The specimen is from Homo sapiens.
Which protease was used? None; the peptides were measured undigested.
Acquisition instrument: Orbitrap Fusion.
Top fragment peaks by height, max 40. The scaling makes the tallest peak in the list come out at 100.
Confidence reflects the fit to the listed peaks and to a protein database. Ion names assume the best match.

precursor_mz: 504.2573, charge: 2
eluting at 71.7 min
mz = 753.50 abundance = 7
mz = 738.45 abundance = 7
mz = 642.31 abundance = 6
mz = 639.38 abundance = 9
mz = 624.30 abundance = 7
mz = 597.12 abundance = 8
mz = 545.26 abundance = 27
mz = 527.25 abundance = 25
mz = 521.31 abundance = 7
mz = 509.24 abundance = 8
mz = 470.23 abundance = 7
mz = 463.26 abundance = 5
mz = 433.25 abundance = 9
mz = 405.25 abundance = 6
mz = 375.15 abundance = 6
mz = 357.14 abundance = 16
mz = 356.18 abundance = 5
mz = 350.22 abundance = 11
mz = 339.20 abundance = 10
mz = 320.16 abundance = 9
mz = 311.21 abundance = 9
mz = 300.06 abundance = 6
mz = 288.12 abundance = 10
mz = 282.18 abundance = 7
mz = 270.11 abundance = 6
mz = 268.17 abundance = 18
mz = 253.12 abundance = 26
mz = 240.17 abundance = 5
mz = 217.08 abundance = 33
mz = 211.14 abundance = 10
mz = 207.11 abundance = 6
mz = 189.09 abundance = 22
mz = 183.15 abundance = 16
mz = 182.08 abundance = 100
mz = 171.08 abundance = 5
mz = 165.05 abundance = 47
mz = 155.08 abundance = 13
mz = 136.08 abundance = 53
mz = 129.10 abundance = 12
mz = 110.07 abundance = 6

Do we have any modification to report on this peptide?
No reportable modification.

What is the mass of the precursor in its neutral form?
1006.500 Da, i.e. (m/z − 1.00728) × 2.

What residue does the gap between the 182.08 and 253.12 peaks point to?
The gap amounts to 71.04; the matching residue is alanine (A) at residue mass 71.04.

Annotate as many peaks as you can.
136.08 imm. Y, 155.08 internal GP, 182.08 y1, 183.15 internal PL-CO, 189.09 a2, 211.14 internal PL, 217.08 b2, 253.12 y2, 268.17 internal LGP, 270.11 b3-H2O, 282.18 internal PLA, 288.12 b3, 339.20 internal GPLA, 357.14 b4-H2O, 375.15 b4, 463.26 y4, 470.23 b5-H2O, 527.25 b6-H2O, 545.26 b6, 624.30 b7-H2O, 642.31 b7

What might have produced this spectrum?
SEASLGPLAY
Confidence in the match: very strong, 99%
Other contenders: none found

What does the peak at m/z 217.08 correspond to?
m/z 217.08, ion b2, the first 2 residues (SE), charge 1+.

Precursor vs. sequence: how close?
Theoretical m/z = 504.2558, thus error = +2.9 ppm.

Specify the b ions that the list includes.
b2, b3, b4, b6 and b7.